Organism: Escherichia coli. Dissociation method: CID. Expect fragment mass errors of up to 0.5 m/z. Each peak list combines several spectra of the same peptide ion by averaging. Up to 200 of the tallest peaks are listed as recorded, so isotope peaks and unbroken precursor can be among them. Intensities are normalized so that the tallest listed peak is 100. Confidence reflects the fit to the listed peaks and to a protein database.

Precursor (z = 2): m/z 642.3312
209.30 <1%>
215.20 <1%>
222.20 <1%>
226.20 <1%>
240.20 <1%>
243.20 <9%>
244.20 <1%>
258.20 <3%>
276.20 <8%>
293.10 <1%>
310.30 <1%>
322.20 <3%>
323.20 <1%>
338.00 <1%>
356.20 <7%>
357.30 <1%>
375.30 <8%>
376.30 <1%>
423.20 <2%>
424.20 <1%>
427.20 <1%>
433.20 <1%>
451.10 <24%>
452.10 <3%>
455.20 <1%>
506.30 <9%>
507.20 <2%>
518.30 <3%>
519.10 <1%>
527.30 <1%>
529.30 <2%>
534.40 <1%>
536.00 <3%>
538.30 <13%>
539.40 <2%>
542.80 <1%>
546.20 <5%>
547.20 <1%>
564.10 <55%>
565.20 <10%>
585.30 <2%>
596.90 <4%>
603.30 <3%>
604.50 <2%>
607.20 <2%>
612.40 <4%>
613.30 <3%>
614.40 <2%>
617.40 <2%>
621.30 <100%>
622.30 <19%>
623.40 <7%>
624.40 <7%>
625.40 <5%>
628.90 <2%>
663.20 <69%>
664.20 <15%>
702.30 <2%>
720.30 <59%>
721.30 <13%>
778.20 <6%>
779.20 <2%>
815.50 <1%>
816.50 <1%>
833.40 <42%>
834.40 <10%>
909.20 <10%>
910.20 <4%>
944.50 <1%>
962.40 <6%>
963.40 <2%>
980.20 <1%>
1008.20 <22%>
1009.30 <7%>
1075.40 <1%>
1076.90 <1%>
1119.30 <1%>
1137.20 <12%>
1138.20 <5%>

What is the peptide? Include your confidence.
Q(-17.03)PLELVDMVEK
Match confidence: secure, 99%

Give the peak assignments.
276.20 [y2], 322.20 [b3], 375.30 [y3], 376.30 [y3 iso1], 423.20 [a4], 451.10 [b4], 452.10 [b4 iso1], 506.30 [y4], 507.20 [y4 iso1], 538.30 [y9^2], 546.20 [b5-H2O], 564.10 [b5], 565.20 [b5 iso1], 603.30 [y5-H2O], 621.30 [y5], 622.30 [y5 iso1], 663.20 [b6], 664.20 [b6 iso1], 720.30 [y6], 721.30 [y6 iso1], 778.20 [b7], 779.20 [b7 iso1], 833.40 [y7], 834.40 [y7 iso1], 909.20 [b8], 910.20 [b8 iso1], 962.40 [y8], 963.40 [y8 iso1], 1008.20 [b9], 1009.30 [b9 iso1], 1137.20 [b10], 1138.20 [b10 iso1]

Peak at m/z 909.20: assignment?
That peak, m/z 909.20, is b8: the first 8 residues (QPLELVDM), charge 1+.

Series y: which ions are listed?
y2, y3, y4, y5, y6, y7, y8 and y9.

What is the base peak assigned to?
The signal at m/z 621.30 corresponds to y5, namely the last 5 residues (DMVEK), charge 1+.

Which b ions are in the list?
b3, b4, b5, b6, b7, b8, b9 and b10.